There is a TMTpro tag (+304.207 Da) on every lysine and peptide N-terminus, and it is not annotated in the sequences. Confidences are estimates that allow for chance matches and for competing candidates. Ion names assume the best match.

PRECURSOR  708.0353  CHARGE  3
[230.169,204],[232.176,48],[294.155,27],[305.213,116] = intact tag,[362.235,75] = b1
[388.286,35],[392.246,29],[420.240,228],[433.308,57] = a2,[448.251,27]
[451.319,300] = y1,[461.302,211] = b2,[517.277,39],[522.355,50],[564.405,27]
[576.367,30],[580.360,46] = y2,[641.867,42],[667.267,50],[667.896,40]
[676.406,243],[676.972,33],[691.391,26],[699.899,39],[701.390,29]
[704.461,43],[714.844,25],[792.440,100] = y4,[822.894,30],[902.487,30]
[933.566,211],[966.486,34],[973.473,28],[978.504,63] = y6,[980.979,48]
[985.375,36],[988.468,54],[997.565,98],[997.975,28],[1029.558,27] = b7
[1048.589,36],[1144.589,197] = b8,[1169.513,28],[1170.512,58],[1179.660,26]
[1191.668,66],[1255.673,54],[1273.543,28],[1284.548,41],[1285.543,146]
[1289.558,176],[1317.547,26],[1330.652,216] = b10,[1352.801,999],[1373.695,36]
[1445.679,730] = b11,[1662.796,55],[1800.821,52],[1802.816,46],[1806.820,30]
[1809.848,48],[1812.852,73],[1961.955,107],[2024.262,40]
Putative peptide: GVPGREEDADDPEK
Confidence: high, 99%
Chemical formula: C77[13C]14H146N20[15N]4O33 | Calculated monoisotopic mass: 2121.0835 Da | Explained intensity: 34% | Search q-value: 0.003 | From protein: Ryanodine receptor 1 (Ryr1, E9PZQ0) | Location: 3579-3592 | Precursor neutral mass: 2121.084 Da

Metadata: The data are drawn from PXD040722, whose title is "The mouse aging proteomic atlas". The biological material was derived from Mus musculus. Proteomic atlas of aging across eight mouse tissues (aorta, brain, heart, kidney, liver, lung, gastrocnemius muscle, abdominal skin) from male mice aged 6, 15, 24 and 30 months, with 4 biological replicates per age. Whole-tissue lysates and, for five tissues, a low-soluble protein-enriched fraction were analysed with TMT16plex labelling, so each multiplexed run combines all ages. The sample: strain: C57BL/6J; genotype: wild type; mixed in run: ages 6, 15, 24 and 30 months. The proteins underwent trypsin digestion. Which instrument? Orbitrap Fusion Lumos.